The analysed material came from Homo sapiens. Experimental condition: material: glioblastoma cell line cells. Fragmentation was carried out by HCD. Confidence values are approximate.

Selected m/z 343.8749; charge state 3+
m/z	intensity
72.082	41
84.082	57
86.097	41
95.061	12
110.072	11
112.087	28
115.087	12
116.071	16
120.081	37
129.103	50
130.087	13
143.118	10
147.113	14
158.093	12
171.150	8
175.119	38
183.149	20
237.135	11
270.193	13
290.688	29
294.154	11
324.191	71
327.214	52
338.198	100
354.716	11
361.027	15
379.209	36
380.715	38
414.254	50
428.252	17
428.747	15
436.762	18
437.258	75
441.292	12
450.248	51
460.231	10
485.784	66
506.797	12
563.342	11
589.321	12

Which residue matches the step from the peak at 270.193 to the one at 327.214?
The distance between the peaks is 57.021, which fits the residue mass of glycine (G), 57.021.

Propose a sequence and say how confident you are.
RLGPRAGFR
Estimated probability: 99%

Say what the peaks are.
175.119 y1+ | 379.209 y3+ | 450.248 y4+ | 380.715 y7++ | 437.258 y8++ | 270.193 b2+ | 327.214 b3+ | 290.688 b5++ | 354.716 b7++ | 428.252 b8++ | 158.093 y1-NH3+ | 589.321 y5-NH3+ | 428.747 y8-NH3++ | 563.342 b5-NH3+ | 338.198 prec-NH3+++ | 86.097 L/I immonium | 112.087 R-NH3 immonium | 120.081 F immonium

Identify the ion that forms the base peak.
The peak at m/z 338.198 comes from prec-NH3+++, that is, the whole peptide after loss of ammonia.

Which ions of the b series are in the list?
b2, b3, b5, b7 and b8.

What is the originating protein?
Protein phosphatase 1 regulatory subunit 15B (PPP1R15B, Q5SWA1), residues 11 to 19.

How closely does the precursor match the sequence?
The m/z calculates to 343.8737, so the error is +3.6 ppm.